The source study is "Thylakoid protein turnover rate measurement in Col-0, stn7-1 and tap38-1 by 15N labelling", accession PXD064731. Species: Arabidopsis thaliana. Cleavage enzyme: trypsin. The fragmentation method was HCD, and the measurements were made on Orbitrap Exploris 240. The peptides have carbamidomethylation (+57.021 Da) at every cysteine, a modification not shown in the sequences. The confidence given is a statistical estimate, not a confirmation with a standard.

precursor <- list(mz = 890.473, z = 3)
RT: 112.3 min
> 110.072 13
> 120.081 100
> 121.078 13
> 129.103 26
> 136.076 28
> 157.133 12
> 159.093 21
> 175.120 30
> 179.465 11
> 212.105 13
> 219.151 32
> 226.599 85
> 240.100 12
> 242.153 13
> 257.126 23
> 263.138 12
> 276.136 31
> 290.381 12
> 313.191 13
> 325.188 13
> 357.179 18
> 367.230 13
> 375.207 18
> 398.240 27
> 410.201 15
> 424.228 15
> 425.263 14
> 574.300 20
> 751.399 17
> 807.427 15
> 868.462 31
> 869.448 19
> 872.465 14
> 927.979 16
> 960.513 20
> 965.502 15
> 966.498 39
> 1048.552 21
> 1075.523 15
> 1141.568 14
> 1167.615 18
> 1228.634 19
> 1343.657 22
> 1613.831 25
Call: VFQQALQGAIGTLNSCLSNELHLR - probable, 90%
Formula: C115H189N35O36S | Calculated monoisotopic mass: 2668.3755 Da | Bonds covered: 9 of 23 | Species: Arabidopsis thaliana | Neutral mass: 2668.397 Da
Peak assignments:
Imm-H: 110.072
Imm-F: 120.081
y1: 175.120
a2: 219.151
internal GAI: 242.153
internal QGA: 257.126
internal QAL: 313.191
internal NEL: 357.179
b3: 375.207
y3: 425.263
b5: 574.300
y7: 868.462
b8: 872.465
y17^2: 927.979
y19^2: 1048.552
y9: 1141.568
y14: 1613.831